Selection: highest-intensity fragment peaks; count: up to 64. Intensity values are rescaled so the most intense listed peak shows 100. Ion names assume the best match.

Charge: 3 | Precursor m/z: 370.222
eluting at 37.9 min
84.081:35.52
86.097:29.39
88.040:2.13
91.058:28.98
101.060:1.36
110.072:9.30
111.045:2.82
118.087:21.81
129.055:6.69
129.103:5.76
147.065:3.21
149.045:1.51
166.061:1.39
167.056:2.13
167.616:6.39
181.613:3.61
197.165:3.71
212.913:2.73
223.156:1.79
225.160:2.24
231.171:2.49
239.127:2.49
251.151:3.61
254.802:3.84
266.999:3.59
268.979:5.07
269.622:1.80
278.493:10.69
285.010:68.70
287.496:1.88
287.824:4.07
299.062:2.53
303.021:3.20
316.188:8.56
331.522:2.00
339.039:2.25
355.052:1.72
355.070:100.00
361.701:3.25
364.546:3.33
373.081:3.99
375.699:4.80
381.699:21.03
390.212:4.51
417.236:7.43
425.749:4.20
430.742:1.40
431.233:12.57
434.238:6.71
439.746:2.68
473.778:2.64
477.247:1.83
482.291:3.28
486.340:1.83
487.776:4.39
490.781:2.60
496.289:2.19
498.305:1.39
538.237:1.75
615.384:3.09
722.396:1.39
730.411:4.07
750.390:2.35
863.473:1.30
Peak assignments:
imm K-NH3: 84.081
imm L/I: 86.097
imm D: 88.040
imm H: 110.072
y1: 118.087
b3-NH3++: 181.613
b2-NH3: 225.160
y2: 231.171
b4-NH3++: 239.127
precursor-NH3+++: 364.546
b6-NH3++: 381.699
b6++: 390.212
b7-H2O++: 430.742
b7-NH3++: 431.233
y7++: 434.238
b7++: 439.746
b4-NH3: 477.247
y4: 486.340
b8-NH3++: 487.776
y8++: 490.781
b8++: 496.289
ERVL internal: 498.305
HDER internal: 538.237
y5: 615.384
y6: 730.411
First choice: KLHDERVLV (high)
PTMs: none
Matched intensity: 36%
Backbone bonds with an ion: 8 of 8
Protein: Trafficking protein particle complex subunit 4 (TRAPPC4, Q9Y296)
Protein's organism: Homo sapiens
Observed mass: 1107.644 Da

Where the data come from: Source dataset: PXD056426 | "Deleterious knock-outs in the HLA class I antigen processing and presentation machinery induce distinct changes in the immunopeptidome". The biological source of the sample is Homo sapiens. Sample details: strain: HAP1; material: cultured cells; extract: HLA class I immunopeptides (W6/32 immunoprecipitation). The peptides were not produced by a protease digestion step. Spectra from Q Exactive HF, fragmentation method HCD.